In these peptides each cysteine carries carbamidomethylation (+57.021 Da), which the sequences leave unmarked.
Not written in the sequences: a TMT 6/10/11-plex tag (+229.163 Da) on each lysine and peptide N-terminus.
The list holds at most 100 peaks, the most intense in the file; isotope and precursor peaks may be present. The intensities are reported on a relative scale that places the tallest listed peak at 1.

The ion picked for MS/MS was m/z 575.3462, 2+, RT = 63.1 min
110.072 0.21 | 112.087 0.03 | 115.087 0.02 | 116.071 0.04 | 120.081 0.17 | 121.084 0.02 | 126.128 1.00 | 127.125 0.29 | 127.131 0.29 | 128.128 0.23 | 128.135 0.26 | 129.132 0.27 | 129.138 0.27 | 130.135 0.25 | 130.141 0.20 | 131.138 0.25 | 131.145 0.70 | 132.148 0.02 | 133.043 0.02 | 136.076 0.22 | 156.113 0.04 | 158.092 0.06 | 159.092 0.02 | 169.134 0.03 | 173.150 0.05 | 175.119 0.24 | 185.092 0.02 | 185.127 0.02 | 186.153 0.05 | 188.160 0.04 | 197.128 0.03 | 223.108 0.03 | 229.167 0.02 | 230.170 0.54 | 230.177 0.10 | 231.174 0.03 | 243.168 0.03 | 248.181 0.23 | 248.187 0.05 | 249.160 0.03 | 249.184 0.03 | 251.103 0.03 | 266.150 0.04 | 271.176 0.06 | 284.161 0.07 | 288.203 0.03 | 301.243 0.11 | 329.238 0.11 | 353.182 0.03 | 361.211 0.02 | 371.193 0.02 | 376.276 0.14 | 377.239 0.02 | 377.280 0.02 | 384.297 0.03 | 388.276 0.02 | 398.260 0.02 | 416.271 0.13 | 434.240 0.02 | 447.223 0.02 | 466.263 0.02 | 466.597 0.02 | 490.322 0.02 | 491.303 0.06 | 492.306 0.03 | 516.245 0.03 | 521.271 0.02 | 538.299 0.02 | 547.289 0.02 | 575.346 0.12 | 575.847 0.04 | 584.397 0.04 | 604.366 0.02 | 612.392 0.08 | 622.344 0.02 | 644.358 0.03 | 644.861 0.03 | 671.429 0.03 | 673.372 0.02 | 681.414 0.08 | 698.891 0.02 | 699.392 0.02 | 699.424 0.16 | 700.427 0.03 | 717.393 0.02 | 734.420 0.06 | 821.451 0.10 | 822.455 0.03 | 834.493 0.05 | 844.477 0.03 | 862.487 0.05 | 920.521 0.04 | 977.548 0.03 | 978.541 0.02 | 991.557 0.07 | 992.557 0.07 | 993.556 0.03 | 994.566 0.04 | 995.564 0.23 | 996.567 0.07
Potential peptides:
1. VSPVSYLR (99%)
Chemical formula: C50[13C]4H89N12[15N]O14; Share of listed intensity explained: 73%; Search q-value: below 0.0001; Organism: Homo sapiens; Precursor neutral mass: 1148.678 Da; Residues whose order the peaks leave open: P3-V4
Marked peaks: 112.09 -> Imm-R-NH3; 126.13 -> reporter; 127.13 -> reporter; 127.13 -> reporter; 128.13 -> reporter; 128.14 -> reporter; 129.13 -> reporter; 129.14 -> reporter; 130.14 -> reporter; 130.14 -> reporter; 131.14 -> reporter; 131.15 -> reporter; 132.15 -> reporter isotope; 136.08 -> Imm-Y; 158.09 -> y1-NH3; 175.12 -> y1; 230.17 -> intact tag; 231.17 -> intact tag isotope; 266.15 -> int SPV-H2O; 271.18 -> y2-NH3; 284.16 -> int SPV; 288.20 -> y2; 301.24 -> a1; 329.24 -> b1; 371.19 -> int SPVS; 388.28 -> a2; 398.26 -> b2-H2O; 416.27 -> b2; 434.24 -> y3-NH3; 447.22 -> int PVSY; 521.27 -> y4-NH3; 538.30 -> y4; 575.35 -> parent++; 575.85 -> parent++ isotope; 584.40 -> a4; 612.39 -> b4; 671.43 -> a5; 681.41 -> b5-H2O; 699.42 -> b5; 700.43 -> b5 isotope; 717.39 -> y6-NH3; 734.42 -> y6; 821.45 -> y7; 822.46 -> y7 isotope; 834.49 -> a6; 844.48 -> b6-H2O; 862.49 -> b6

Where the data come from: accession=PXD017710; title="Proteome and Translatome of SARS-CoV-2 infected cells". Derived from Homo sapiens. The sample: run type: fraction series; material: cells; fraction: 6. For digestion, trypsin was used. Setup: Q Exactive HF, HCD.